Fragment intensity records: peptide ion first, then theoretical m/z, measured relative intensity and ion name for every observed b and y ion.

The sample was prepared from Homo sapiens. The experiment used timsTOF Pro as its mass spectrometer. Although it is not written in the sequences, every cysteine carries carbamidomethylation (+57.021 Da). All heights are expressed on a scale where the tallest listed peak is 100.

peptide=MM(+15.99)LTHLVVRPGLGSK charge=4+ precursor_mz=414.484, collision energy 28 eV
234.145 [56.8] y2
279.083 [47.2] b2
291.166 [43.2] y3
392.167 [37.6] b3
407.251 [79.2] y8^2
456.785 [96.0] y9^2
493.215 [8.8] b4
513.327 [100.0] y10^2
558.325 [44.8] y6
581.856 [64.0] y11^2
632.380 [43.2] y12^2
714.426 [32.0] y7
813.494 [51.2] y8
912.562 [51.2] y9
1025.647 [41.6] y10

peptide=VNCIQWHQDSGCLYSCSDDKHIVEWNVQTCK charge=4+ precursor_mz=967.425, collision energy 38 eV
307.143 [61.1] y2
374.149 [30.0] b3
487.233 [58.9] b4
536.250 [43.3] y4
615.292 [11.1] b5
634.777 [63.3] b10^2
635.318 [28.9] y5
663.288 [60.0] b11^2
743.304 [100.0] b12^2
801.371 [36.7] b6
886.425 [11.1] y14^2
935.440 [56.7] y7
1009.957 [46.7] y16^2
1053.473 [50.0] y17^2
1064.483 [47.8] y8
1135.004 [52.2] y18^2
1163.551 [66.7] y9
1401.102 [34.4] y23^2

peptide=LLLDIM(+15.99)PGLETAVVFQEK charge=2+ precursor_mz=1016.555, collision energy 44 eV
340.259 [50.7] b3
404.214 [84.0] y3
455.286 [100.0] b4
551.282 [93.3] y4
568.370 [82.7] b5
650.351 [82.7] y5
715.406 [33.3] b6
749.419 [42.7] y6
812.459 [33.3] b7
820.456 [57.3] y7
869.480 [30.7] b8
921.504 [33.3] y8
1050.547 [29.3] y9
1111.607 [33.3] b10
1212.654 [49.3] b11
1220.652 [72.0] y11
1317.705 [74.7] y12
1464.740 [94.7] y13

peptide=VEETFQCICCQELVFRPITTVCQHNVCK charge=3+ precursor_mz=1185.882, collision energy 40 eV
307.143 [27.3] y2
358.161 [25.5] b3
459.209 [44.6] b4
606.277 [55.5] b5
657.314 [21.8] y5
728.855 [69.1] y12^2
734.336 [53.6] b6
806.906 [86.4] y13^2
880.440 [48.2] y14^2
929.974 [49.1] y15^2
945.403 [31.8] y7
986.516 [60.9] y16^2
1051.038 [49.1] y17^2
1167.481 [91.8] b9
1195.082 [54.5] y19^2
1246.567 [53.6] y10
1256.587 [56.3] b20^2
1275.098 [83.6] y20^2
1331.640 [100.0] y21^2
1411.655 [12.7] y22^2
1475.684 [40.9] y23^2

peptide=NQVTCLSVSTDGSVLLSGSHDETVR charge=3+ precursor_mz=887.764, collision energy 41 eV
243.109 [100.0] b2
274.187 [23.6] y2
342.177 [40.2] b3
375.235 [8.6] y3
443.225 [32.2] b4
494.228 [37.4] y9^2
504.278 [6.1] y4
550.770 [25.1] y10^2
603.255 [8.9] b5
607.312 [32.8] y11^2
619.305 [31.6] y5
656.846 [27.3] y12^2
700.362 [16.3] y13^2
716.340 [19.9] b6
728.873 [16.0] y14^2
756.363 [3.4] y6
786.387 [18.1] y15^2
803.372 [8.3] b7
836.910 [35.6] y16^2
843.396 [11.7] y7
880.427 [32.8] y17^2
900.417 [7.4] y8
902.440 [15.3] b8
929.961 [32.2] y18^2
973.477 [63.2] y19^2
987.449 [17.2] y9
989.472 [30.4] b9
1030.019 [16.9] y20^2
1100.533 [7.4] y10
1110.034 [15.0] y21^2
1160.558 [31.9] y22^2
1210.092 [17.2] y23^2
1213.617 [10.1] y11
1274.121 [13.8] y24^2
1399.718 [19.0] y13
1456.739 [22.1] y14
1561.753 [7.7] b15

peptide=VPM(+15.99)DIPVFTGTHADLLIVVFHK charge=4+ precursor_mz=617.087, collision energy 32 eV
284.172 [42.5] y2
315.192 [48.3] y5^2
371.734 [29.9] y6^2
431.240 [30.5] y3
459.191 [40.8] b4
530.309 [58.6] y4
572.275 [100.0] b5
629.377 [41.4] y5
646.380 [6.3] y11^2
656.324 [43.1] b12^2
669.328 [29.9] b6
725.414 [35.1] y13^2
742.461 [33.9] y6
749.356 [40.2] b14^2
768.396 [37.9] b7
775.938 [42.5] y14^2
805.898 [49.4] b15^2
849.472 [32.8] y15^2
862.440 [29.9] b16^2
915.464 [13.8] b8
947.533 [25.9] y17^2
968.629 [12.1] y8